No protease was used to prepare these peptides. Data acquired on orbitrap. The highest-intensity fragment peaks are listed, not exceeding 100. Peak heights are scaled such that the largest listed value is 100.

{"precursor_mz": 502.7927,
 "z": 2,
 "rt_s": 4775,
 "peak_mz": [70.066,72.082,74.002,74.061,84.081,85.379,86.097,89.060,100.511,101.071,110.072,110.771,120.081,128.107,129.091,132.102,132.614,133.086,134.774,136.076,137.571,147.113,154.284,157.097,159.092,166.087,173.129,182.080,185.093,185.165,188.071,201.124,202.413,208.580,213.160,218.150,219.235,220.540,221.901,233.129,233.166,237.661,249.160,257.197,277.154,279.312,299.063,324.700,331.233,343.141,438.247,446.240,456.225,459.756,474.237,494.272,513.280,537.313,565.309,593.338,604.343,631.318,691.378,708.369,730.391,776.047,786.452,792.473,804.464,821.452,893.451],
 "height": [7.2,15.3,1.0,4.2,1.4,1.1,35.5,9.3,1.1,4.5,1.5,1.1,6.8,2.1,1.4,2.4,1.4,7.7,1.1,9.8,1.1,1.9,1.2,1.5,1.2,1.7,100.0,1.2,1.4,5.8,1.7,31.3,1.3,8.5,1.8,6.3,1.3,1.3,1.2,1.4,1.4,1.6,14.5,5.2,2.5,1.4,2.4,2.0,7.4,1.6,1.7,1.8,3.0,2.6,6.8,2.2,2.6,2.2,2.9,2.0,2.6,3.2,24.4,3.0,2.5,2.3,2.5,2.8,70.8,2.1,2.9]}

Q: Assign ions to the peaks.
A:
m/z 173.129: a2
m/z 804.464: y7
m/z 86.097: Imm-L/I
m/z 201.124: b2
m/z 691.378: y6
m/z 72.082: Imm-V
m/z 331.233: y3
m/z 474.237: LSSW internal
m/z 218.150: y2
m/z 185.165: VL-CO internal
m/z 74.061: a1
m/z 604.343: y5
m/z 786.452: y7-H2O
m/z 147.113: y1
m/z 213.160: VL internal
m/z 84.081: Imm-K-NH3
m/z 159.092: Imm-W

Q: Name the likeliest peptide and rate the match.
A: TVLSSWIAK (firm, 99%)

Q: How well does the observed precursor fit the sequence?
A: Expected m/z 502.7924; deviation +0.6 ppm.